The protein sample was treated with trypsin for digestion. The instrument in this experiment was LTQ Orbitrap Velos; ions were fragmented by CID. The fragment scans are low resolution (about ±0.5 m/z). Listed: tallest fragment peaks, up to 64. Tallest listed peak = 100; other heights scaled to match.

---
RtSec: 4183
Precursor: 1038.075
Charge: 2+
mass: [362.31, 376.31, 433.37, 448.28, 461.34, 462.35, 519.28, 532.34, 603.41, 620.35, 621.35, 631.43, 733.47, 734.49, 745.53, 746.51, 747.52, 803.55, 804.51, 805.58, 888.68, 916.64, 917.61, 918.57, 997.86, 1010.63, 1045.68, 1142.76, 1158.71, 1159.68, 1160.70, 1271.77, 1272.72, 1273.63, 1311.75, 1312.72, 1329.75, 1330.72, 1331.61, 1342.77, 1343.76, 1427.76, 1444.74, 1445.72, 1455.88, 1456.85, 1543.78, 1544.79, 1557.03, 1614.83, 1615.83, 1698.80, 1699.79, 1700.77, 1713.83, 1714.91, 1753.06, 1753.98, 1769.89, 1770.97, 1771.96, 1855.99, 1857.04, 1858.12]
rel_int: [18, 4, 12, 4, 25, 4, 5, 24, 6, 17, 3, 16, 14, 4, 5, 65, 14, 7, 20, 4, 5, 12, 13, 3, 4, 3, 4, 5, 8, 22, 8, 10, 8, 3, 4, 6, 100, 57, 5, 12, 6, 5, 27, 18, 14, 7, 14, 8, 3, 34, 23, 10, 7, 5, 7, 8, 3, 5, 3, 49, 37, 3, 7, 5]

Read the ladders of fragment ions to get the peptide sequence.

The precursor sits at m/z 1038.075 with charge 2+, so the neutral mass is 2074.135 Da.

Reading the y ions from the C-terminus, with water plus a proton (19.018) as the start:
y 448.28: +429.26 = residues left unassigned
y 519.28: +71.00 = A
y 620.35: +101.07 = T
y 733.47: +113.12 = L/I
y 804.51: +71.04 = A
y 917.61: +113.10 = L/I
y 1045.68: +128.07 = Q
y 1159.68: +114.00 = N
y 1272.72: +113.04 = L/I
y 1329.75: +57.03 = G
y 1444.74: +114.99 = D
y 1543.78: +99.04 = V
y 1614.83: +71.05 = A
y 1713.83: +99.00 = V
The gap from the last y ion to the whole peptide (MH+) is 361.31, which corresponds to G with the terminal +304.21

With a proton (1.007) as the starting point, the b ladder from the N-terminus reads:
b1 362.31: +361.30 = G with the terminal +304.21
b2 461.34: +99.03 = V
b3 532.34: +71.00 = A
b4 631.43: +99.09 = V
b5 746.51: +115.08 = D
b6 803.55: +57.04 = G
b7 916.64: +113.09 = L/I
b9 1158.71: +242.07 = a gap consistent with E + L/I, or N + Q
b10 1271.77: +113.06 = L/I
b11 1342.77: +71.00 = A
b12 1455.88: +113.11 = L/I
b13 1557.03: +101.15 = T

These singly charged ions give only part of the sequence: (+304.21)-GVAVDGLNQLALTA[gap 429.26]. Each L may be isoleucine.

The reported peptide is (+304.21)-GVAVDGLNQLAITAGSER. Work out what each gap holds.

429.26 = GSER (calculated 429.197)
Calculated mass 2074.133 Da; observed 2074.135 Da.

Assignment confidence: secure, 99%
Peaks accounted for:
* 1329.75 = y13
* 746.51 = b5
* 1330.72 = y13 isotope
* 1614.83 = y16
* 1444.74 = y14
* 461.34 = b2
* 532.34 = b3
* 1615.83 = y16 isotope
* 1159.68 = y11
* 804.51 = y8
* 1445.72 = y14 isotope
* 362.31 = b1
* 620.35 = y6
* 631.43 = b4
* 733.47 = y7
* 1455.88 = b12
* 747.52 = b5 isotope
* 1543.78 = y15
* 917.61 = y9
* 916.64 = b7
* 1342.77 = b11
* 433.37 = a2
* 1271.77 = b10
* 1272.72 = y12
* 1160.70 = y11 isotope
* 1544.79 = y15 isotope
* 1714.91 = y17 isotope
* 1158.71 = b9
* 1713.83 = y17
* 1456.85 = b12 isotope
* 803.55 = b6
* 603.41 = a4
* 1343.76 = b11 isotope
* 1312.72 = y13-NH3
* 519.28 = y5
* 888.68 = a7
* 1753.98 = b16-H2O
* 1427.76 = y14-NH3
* 1142.76 = y11-NH3
* 1045.68 = y10
* 448.28 = y4
* 734.49 = y7 isotope
* 1311.75 = y13-H2O
* 462.35 = b2 isotope
* 805.58 = y8 isotope
* 918.57 = y9 isotope
* 621.35 = y6 isotope
* 1557.03 = b13
* 1273.63 = y12 isotope